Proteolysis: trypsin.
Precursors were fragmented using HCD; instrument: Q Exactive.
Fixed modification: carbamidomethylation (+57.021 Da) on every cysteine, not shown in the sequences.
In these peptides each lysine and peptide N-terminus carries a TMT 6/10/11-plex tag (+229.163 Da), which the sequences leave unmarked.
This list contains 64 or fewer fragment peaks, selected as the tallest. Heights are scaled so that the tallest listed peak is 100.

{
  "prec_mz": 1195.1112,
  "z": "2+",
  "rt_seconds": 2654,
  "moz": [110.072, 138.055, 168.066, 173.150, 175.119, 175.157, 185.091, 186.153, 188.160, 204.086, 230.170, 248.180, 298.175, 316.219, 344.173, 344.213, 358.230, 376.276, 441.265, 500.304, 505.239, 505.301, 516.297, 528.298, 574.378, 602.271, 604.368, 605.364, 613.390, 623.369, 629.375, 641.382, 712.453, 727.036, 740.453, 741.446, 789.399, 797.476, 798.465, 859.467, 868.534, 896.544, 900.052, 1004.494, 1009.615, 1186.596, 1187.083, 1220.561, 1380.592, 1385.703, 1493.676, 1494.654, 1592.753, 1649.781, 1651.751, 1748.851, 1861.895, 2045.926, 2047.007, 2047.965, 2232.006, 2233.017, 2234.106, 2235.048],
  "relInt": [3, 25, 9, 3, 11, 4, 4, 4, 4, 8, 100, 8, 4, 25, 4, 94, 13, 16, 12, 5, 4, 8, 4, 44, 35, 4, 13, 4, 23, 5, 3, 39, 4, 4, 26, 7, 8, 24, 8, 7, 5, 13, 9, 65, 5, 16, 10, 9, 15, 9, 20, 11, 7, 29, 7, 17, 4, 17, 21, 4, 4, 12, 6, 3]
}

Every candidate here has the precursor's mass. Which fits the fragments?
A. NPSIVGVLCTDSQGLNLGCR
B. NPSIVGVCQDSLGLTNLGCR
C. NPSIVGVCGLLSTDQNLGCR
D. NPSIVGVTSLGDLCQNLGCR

Choose A, NPSIVGVLCTDSQGLNLGCR. Series b and y, matched ions: 19 for A, 13 for B, 13 for C and 13 for D.

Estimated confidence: near certain, 99%
Fragment matches:
- 175.12: y1
- 185.09: int. PS
- 230.17: tag ion
- 298.18: int. PSI
- 316.22: a1
- 344.21: b1
- 441.27: b2
- 500.30: a3
- 528.30: b3
- 602.27: y5-NH3
- 613.39: a4
- 623.37: b4-H2O
- 641.38: b4
- 712.45: a5
- 740.45: b5
- 789.40: y7
- 797.48: b6
- 896.54: b7
- 1004.49: y9
- 1009.62: b8
- 1186.60: precursor-NH3²⁺
- 1220.56: y11
- 1380.59: y12
- 1385.70: b11
- 1493.68: y13
- 1592.75: y14
- 1649.78: y15
- 1748.85: y16
- 1861.90: y17